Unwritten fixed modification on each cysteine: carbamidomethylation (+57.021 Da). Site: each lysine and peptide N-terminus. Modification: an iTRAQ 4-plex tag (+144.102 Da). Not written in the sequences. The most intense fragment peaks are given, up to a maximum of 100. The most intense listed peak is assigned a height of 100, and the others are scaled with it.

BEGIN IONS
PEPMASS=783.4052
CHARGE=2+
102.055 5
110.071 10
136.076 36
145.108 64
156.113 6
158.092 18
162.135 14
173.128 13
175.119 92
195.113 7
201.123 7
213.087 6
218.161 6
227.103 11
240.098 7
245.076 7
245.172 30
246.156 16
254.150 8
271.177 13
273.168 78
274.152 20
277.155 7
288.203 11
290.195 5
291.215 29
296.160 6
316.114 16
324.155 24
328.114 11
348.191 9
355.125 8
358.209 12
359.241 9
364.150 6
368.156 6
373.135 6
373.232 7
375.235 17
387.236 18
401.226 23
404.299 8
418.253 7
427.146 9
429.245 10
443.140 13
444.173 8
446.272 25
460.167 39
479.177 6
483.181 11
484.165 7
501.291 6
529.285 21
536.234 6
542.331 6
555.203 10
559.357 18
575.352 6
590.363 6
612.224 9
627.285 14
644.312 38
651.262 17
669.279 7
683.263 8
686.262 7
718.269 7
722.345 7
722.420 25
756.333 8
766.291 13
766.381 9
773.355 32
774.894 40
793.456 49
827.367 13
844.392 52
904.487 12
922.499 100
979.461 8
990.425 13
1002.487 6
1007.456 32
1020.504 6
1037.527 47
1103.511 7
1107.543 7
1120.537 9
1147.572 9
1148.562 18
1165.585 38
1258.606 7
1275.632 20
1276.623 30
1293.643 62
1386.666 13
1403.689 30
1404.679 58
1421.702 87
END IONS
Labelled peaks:
y(1) +R: 175.119
y(2) +L: 288.203
y(3) +S: 375.235
y(4) +A: 446.272
y(5) +L: 559.357
y(6) +Y: 722.420
y(7) +A: 793.456
y(8) +E: 922.499
y(9) +D: 1037.527
y(10) +Q: 1165.585
y(11) +Q: 1293.643
b(1) +Q: 273.168
b(2) +Q: 401.226
b(3) +Q: 529.285
b(4) +D: 644.312
b(5) +E: 773.355
b(6) +A: 844.392
b(7) +Y: 1007.456
b(8) +L: 1120.537
y(1)-NH3: 158.092
y(2)-NH3: 271.177
y(3)-NH3: 358.209
y(4)-NH3: 429.245
y(5)-NH3: 542.331
y(8)-H2O: 904.487
y(9)-NH3: 1020.504
y(10)-H2O: 1147.572
y(10)-NH3: 1148.562
y(11)-H2O: 1275.632
y(11)-NH3: 1276.623
b(4)-NH3: 627.285
b(5)-NH3: 756.333
b(6)-NH3: 827.367
b(7)-NH3: 990.425
b(8)-NH3: 1103.511
a(1): 245.172
a(2): 373.232
a(3): 501.291
a(7): 979.461
precursor-NH3++: 774.894
int(SL-CO): 173.128
int(SL): 201.123
int(DE): 245.076
int(YL): 277.155
int(DEA): 316.114
int(AYL): 348.191
int(QDE-H2O): 355.125
int(EAY): 364.150
int(QDE): 373.135
int(QDEA): 444.173
int(DEAY): 479.177
immonium E: 102.055
immonium Y: 136.076
cleaved tag: 145.108
Suggested sequence: QQQDEAYLASLR
Probability: 0.99
Formula: C64[13C]3H108N19[15N]O23; Theoretical neutral mass: 1564.7967 Da; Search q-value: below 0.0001; From protein: FAS-associated factor 2 (Faf2, Q3TDN2); Taxon: Mus musculus; Precursor neutral mass: 1564.796 Da

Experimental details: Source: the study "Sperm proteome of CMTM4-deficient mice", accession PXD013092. The sample material stems from Mus musculus. Peptides were produced with trypsin as the protease. MS/MS acquired on Q Exactive.